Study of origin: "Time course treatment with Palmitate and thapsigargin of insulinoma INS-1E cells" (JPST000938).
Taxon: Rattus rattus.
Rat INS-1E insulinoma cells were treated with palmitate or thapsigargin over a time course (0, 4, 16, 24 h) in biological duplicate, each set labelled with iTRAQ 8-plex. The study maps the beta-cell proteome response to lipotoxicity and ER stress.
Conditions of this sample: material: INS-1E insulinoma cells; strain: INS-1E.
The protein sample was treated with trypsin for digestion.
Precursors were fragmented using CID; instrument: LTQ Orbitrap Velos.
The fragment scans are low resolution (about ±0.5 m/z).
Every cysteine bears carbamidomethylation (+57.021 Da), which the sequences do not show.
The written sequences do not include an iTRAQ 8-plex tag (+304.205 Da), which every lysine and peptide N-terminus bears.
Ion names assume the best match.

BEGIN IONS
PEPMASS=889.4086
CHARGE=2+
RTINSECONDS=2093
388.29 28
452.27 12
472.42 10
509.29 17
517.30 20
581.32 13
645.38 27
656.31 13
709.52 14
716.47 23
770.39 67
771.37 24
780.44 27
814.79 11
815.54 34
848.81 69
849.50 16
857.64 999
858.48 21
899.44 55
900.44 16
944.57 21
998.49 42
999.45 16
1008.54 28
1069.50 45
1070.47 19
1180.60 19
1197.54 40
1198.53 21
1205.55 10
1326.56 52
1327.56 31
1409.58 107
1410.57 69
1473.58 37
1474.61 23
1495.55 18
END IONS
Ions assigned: 452.27 (b1) | 509.29 (y4) | 581.32 (b2) | 656.31 (y5) | 770.39 (y6) | 771.37 (y6 iso1) | 780.44 (b4) | 899.44 (y7) | 900.44 (y7 iso1) | 998.49 (y8) | 999.45 (y8 iso1) | 1008.54 (b6) | 1069.50 (y9) | 1070.47 (y9 iso1) | 1180.60 (y10-NH3) | 1197.54 (y10) | 1198.53 (y10 iso1) | 1326.56 (y11) | 1327.56 (y11 iso1)
Best match: M[+15.9949]EQAVENFSCSR - secure, 99%
Modifications: oxidation on M1; Chemical formula: C65[13C]7H116N21[15N]O26S2; Monoisotopic mass: 1776.8078 Da; Matched intensity: 26%; Cleavages seen: 8 of 11; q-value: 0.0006; Protein match: ATPase family AAA domain-containing protein 2 (Atad2, A0A8I5ZNS1); Position in protein: 1361-1372; Neutral mass: 1776.803 Da